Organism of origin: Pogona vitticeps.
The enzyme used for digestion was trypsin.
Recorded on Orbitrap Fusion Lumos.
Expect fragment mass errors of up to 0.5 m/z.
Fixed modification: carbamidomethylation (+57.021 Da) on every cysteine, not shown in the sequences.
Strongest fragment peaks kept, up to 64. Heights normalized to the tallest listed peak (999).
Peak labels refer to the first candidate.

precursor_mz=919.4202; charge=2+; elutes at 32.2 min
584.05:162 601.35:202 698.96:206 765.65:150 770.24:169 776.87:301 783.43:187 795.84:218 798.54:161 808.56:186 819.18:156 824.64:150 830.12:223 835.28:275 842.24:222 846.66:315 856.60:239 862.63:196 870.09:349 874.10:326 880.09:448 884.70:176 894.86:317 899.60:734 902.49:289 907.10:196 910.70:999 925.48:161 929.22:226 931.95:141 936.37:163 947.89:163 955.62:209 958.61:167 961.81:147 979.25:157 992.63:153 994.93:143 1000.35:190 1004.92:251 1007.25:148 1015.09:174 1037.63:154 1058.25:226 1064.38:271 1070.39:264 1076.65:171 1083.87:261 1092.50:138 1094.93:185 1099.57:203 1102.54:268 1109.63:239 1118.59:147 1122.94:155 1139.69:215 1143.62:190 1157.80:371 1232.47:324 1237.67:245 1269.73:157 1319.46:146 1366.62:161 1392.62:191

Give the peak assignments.
- y(9), 1109.63
- y(10), 1237.67
- y(11), 1366.62
- b(5), 601.35
- b(10), 1232.47
- b(11), 1392.62
- b(14)^2, 846.66
- b(9)-NH3, 1102.54
- prec-H2O^2, 910.70

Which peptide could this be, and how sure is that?
1) SCSHEKNEFLCKNGK (secure, 99%)

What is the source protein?
Prolow-density lipoprotein receptor-related protein 1 isoform X1 (LRP1, A0A6J0SDP0), residues 3812 to 3826.